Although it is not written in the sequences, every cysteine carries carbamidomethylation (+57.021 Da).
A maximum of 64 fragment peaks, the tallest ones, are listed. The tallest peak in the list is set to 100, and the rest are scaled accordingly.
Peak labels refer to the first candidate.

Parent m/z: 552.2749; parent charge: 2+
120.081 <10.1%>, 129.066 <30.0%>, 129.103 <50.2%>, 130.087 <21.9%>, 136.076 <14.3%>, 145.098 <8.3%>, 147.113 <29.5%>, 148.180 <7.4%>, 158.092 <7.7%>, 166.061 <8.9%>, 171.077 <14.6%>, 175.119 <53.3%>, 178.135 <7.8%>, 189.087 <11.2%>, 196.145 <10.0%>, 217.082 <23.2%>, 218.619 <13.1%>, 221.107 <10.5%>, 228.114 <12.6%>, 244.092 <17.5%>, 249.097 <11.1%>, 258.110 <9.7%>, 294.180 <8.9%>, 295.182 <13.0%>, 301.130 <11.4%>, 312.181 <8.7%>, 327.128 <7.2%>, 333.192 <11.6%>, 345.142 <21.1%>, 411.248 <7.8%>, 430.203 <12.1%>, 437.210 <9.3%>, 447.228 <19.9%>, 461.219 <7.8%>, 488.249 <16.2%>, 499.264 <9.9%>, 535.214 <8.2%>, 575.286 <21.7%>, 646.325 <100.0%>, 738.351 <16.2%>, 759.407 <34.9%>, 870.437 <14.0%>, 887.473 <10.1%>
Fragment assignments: 646.325: y6, 175.119: y1, 759.407: y7, 217.082: b2, 575.286: y5, 345.142: b3, 447.228: y4, 244.092: int DQ, 870.437: y8-17, 430.203: y4-17, 333.192: y3, 189.087: a2, 887.473: y8, 158.092: y1-17, 327.128: b3-18
Possible peptides: {"TDQIAQNSAR": "99%"}
PTMs: none
Chemical formula: C43H74N16O18
Calculated mass: 1102.5367 Da
Error: -1.3 ppm
Share of listed intensity explained: 49%
Cleavages seen: 7 of 9
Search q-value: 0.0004
From protein: NADH-quinone oxidoreductase subunit C/D (nuoC, B4EZC8)
Order taken from the database: T1-D2, S8-A9

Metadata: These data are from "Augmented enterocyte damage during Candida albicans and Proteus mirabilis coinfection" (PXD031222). Species listed for the study: Candida albicans and Proteus mirabilis HI4320. Sample details: strain: HI4320; medium: KBM cell culture medium; treatment: none (unconditioned medium); time: 5 h. Protein digestion was performed with trypsin. What were the spectra measured on? Q Exactive HF.